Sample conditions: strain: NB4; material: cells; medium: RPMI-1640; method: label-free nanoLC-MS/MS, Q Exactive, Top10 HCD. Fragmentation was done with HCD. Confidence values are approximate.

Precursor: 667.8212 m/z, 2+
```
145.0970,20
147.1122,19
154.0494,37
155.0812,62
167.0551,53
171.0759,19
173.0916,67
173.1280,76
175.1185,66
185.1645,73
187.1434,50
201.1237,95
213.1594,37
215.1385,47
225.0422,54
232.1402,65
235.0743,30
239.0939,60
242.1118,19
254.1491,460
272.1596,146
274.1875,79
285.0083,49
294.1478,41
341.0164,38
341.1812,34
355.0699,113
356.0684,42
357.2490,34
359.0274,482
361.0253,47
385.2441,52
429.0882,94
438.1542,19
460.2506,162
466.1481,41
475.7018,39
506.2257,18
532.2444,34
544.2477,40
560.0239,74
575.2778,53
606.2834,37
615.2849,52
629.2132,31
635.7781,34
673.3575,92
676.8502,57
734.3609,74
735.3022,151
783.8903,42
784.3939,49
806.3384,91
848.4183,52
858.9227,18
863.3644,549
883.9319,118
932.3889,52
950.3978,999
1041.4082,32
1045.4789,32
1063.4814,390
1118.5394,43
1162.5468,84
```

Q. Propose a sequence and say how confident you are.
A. ATVLSGAC(cam)DGEVR
Est. probability: 99%

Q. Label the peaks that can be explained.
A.
| m/z | ion |
|---|---|
| 175.12 | y1 |
| 274.19 | y2 |
| 460.25 | y4 |
| 575.28 | y5 |
| 735.30 | y6 |
| 806.34 | y7 |
| 863.36 | y8 |
| 950.40 | y9 |
| 475.70 | y9²⁺ |
| 1063.48 | y10 |
| 532.24 | y10²⁺ |
| 1162.55 | y11 |
| 173.09 | b2 |
| 272.16 | b3 |
| 385.24 | b4 |
| 932.39 | y9-H2O |
| 1045.48 | y10-H2O |
| 155.08 | b2-H2O |
| 254.15 | b3-H2O |
| 145.10 | a2 |
| 357.25 | a4 |
| 173.13 | TV-CO internal |
| 185.16 | VL-CO internal |
| 201.12 | TV internal |
| 213.16 | VL internal |

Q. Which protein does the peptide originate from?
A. DDB1- and CUL4-associated factor 13 (DCAF13, Q9NV06), residues 80 to 92.

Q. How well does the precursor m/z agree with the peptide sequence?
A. Theoretical m/z 667.8221; mass error -1.3 ppm.

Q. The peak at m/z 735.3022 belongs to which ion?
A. What appears at m/z 735.3022 is y6, namely the last 6 residues (CDGEVR), charge 1+.